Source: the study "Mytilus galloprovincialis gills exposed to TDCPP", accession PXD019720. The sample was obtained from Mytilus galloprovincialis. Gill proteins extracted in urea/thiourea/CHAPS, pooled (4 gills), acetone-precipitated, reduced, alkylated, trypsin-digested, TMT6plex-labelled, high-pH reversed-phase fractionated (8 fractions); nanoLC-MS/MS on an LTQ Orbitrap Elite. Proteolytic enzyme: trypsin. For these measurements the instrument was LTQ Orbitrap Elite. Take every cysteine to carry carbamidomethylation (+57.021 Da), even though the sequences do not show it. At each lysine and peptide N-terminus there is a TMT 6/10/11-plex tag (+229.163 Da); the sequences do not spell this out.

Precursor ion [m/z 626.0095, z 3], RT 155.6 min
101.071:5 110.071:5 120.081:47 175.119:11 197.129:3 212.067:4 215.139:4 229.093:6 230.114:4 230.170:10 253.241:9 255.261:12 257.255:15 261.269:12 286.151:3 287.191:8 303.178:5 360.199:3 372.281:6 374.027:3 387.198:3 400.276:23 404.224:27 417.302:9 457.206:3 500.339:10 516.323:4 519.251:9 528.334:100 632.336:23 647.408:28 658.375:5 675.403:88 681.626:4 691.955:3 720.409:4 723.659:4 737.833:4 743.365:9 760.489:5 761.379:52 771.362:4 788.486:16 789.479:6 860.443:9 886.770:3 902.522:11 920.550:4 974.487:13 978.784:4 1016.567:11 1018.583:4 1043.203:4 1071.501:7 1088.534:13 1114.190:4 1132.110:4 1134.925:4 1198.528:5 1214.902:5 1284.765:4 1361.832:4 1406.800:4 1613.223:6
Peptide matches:
1. GIQFLNNVELDTQR [99%]
Modifications: only the fixed ones
Formula: C79[13C]4H135N22[15N]O26
Calculated mass: 1875.0053 Da
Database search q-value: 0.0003
Source protein: Uncharacterized protein (MGAL_10B088817, A0A8B6HEA1)
Location: 580-593
Species: Mytilus galloprovincialis
Identified fragments: 528.334 (b3), 675.403 (b4), 761.379 (y6), 120.081 (F immonium), 647.408 (a4), 404.224 (y3), 400.276 (b2), 632.336 (y5), 788.486 (b5), 974.487 (y8), 1088.534 (y9), 175.119 (y1), 902.522 (b6), 1016.567 (b7), 500.339 (a3), 230.170 (intact tag), 743.365 (y6-H2O), 519.251 (y4), 860.443 (y7), 287.191 (b1), 1071.501 (y9-NH3), 229.093 (internal-NN), 372.281 (a2), 760.489 (a5), 101.071 (Q immonium), 658.375 (b4-NH3), 303.178 (y2), 230.114 (internal-TQ), 387.198 (y3-NH3), 286.151 (y2-NH3), 457.206 (internal-NNVE)